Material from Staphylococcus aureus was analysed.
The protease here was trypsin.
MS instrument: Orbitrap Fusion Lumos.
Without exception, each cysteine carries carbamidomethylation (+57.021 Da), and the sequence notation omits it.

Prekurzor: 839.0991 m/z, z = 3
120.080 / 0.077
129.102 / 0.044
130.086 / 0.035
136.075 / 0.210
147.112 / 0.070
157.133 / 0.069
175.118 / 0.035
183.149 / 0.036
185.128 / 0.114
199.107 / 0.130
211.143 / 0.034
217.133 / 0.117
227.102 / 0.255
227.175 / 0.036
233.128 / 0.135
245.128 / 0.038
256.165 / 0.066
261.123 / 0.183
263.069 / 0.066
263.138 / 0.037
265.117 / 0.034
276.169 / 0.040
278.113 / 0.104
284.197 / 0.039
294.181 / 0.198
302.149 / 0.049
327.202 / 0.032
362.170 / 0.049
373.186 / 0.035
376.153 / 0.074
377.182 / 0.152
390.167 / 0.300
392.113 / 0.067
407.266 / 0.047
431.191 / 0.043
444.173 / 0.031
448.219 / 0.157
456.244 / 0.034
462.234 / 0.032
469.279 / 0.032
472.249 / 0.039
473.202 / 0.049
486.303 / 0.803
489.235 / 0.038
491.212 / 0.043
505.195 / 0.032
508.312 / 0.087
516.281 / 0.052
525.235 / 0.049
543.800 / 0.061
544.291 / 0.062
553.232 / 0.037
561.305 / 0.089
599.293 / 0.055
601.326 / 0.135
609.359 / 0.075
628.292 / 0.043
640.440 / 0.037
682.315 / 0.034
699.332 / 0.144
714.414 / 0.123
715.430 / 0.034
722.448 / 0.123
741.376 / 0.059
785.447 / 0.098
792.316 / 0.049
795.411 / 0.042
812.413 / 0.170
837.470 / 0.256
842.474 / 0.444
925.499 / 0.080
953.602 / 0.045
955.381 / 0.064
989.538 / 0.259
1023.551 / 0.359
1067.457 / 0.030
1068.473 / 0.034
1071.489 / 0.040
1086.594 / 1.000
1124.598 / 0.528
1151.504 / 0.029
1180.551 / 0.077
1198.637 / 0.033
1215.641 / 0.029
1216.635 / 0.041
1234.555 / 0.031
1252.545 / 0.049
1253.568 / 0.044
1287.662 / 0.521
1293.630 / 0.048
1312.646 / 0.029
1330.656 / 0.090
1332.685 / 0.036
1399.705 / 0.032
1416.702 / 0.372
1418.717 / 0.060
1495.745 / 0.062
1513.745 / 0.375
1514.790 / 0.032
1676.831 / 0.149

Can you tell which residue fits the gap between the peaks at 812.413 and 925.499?
Peak-to-peak difference 113.086; matches leucine or isoleucine (L/I), residue mass 113.084.

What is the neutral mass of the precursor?
The m/z less the proton mass (1.00728), all multiplied by 3, is 2514.275 Da.

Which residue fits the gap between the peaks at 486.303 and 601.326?
Delta = 115.023; match: aspartate (D) (residue mass 115.027).

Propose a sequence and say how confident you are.
* ALAAEQDIILM[Oxidation]DEPFGALDPITR (prob. 0.99)

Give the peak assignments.
1086.594 (y10) | 486.303 (y4) | 842.474 (y8) | 989.538 (y9) | 812.413 (b8) | 699.332 (b7) | 601.326 (y5) | 714.414 (y6) | 185.128 (b2) | 785.447 (y7) | 1330.656 (y12) | 925.499 (b9) | 120.080 (imm(F)) | 376.153 (LM[Oxidation]D internal) | 157.133 (a2) | 392.113 (M[Oxidation]DE internal) | 256.165 (b3) | 543.800 (y10 2+) | 302.149 (PFG internal) | 431.191 (EPFG internal) | 1216.635 (y11 isotope) | 276.169 (y2) | 489.235 (ILM[Oxidation]D internal) | 373.186 (PFGA internal) | 175.118 (y1) | 456.244 (b5) | 327.202 (b4) | 505.195 (LM[Oxidation]DE internal) | 469.279 (y4-NH3) | 444.173 (AEQD internal) | 1312.646 (y12-H2O) | 1215.641 (y11)
Probable second peptide in the scan: YPEYTWDLTTIFK (2+), giving 147.112 (y1) | 261.123 (b2) | 294.181 (y2) | 390.167 (b3) | 407.266 (y3) | 508.312 (y4) | 553.232 (b4) | 609.359 (y5) | 722.448 (y6) | 837.470 (y7) | 955.381 (b7) | 1023.551 (y8) | 1124.598 (y9) | 1287.662 (y10) | 1416.702 (y11)